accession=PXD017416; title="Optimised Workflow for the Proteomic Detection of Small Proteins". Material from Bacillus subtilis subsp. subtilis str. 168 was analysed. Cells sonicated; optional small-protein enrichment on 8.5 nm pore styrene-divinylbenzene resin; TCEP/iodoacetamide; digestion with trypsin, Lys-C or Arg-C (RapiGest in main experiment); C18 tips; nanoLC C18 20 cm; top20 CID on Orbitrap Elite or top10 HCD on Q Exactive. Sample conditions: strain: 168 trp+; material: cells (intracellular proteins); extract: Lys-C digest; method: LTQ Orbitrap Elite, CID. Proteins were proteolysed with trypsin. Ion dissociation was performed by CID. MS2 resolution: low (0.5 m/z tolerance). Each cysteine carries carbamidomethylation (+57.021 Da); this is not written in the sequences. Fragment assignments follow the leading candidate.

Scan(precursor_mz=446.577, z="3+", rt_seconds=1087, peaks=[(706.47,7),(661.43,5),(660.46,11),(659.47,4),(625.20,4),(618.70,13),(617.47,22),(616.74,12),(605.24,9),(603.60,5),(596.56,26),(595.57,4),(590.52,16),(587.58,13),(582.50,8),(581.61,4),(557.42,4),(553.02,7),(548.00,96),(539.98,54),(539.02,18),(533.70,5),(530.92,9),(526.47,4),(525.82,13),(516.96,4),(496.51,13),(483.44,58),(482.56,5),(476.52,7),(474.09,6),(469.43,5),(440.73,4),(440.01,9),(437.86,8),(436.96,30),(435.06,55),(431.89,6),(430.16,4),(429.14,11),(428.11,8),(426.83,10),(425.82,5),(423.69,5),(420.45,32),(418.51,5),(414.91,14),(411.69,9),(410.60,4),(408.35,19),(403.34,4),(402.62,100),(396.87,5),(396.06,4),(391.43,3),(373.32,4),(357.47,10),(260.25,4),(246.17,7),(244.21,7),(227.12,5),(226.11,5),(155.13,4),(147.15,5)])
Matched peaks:
147.15,y1
260.25,y2
557.42,y5
357.47,y6^2
414.91,y7^2
548.00,y9^2
408.35,y10^3
625.20,b5
426.83,b7^2
539.98,b9^2
596.56,b10^2
226.11,b2-H2O
530.92,b9-H2O^2
483.44,y8^2 or b8^2
Possible sequences: {"DQEHDRALIIK": "99%"}
Mods: none | Elemental formula: C57H96N18O19 | Bonds covered: 8 of 10 | Protein match: Methylthioribose kinase (mtnK, O31663) | Protein positions: 51-61 | Taxon: Bacillus subtilis | Precursor neutral mass: 1336.709 Da | Specificity: one end was not made by the enzyme | Residues whose order the peaks leave open: E3-H4